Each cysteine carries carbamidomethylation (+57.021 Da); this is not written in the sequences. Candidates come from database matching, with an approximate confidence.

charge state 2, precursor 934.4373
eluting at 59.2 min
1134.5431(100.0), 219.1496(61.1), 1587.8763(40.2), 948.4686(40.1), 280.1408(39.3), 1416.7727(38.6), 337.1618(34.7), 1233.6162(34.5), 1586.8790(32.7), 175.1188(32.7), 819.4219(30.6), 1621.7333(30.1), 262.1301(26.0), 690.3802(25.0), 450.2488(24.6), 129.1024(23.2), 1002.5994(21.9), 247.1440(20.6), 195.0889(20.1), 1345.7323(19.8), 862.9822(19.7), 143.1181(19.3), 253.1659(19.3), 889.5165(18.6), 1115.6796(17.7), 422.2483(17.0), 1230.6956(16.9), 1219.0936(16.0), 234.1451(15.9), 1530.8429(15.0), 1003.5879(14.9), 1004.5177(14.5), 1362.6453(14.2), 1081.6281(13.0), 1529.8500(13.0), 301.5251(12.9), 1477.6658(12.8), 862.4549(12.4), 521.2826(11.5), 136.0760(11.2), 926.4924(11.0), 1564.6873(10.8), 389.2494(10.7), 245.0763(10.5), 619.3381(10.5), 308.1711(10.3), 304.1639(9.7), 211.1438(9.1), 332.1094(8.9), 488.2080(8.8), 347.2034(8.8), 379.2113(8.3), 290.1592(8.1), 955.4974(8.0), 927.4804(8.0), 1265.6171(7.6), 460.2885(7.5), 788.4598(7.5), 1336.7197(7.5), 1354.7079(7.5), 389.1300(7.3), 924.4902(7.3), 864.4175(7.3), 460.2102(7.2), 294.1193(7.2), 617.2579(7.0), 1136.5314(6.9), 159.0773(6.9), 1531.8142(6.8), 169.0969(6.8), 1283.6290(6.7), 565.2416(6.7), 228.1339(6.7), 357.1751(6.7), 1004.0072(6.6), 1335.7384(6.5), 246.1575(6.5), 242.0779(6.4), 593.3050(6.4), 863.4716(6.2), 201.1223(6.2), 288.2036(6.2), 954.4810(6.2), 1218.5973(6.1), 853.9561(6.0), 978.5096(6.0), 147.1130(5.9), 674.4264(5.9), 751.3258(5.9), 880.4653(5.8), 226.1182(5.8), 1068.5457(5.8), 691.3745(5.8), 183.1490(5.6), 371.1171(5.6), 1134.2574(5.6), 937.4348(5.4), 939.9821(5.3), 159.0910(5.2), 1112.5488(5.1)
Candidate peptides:
1. FVGSDEVWEEATETLR - confident, 99%
Modifications: none
Chemical formula: C82H122N20O30
Share of listed intensity explained: 34%
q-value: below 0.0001
Matched peaks: 159.0910 = imm(W) | 175.1188 = y1 | 219.1496 = a2 | 247.1440 = b2 | 288.2036 = y2 | 304.1639 = b3 | 332.1094 = int. SDE | 389.1300 = int. GSDE | 389.2494 = y3 | 488.2080 = b5-H2O | 617.2579 = b6-H2O | 619.3381 = y5 | 690.3802 = y6 | 819.4219 = y7 | 948.4686 = y8 | 1134.5431 = y9 | 1233.6162 = y10 | 1362.6453 = y11 | 1477.6658 = y12 | 1564.6873 = y13 | 1621.7333 = y14
Likely co-fragmented peptide: AAHGLADDLLTNTLLTAR (2+), giving 246.1575 = y2 | 280.1408 = b3 | 337.1618 = b4 | 347.2034 = y3 | 450.2488 = b5 | 460.2885 = y4 | 521.2826 = b6 | 788.4598 = y7 | 864.4175 = b9 | 1002.5994 = y9 | 1115.6796 = y10 | 1345.7323 = y12 | 1416.7727 = y13 | 1529.8500 = y14 | 1586.8790 = y15

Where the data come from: The sample analysed here came from Streptomyces peucetius subsp. caesius. Proteins were proteolysed with trypsin. Precursors were fragmented using HCD; instrument: Q Exactive HF.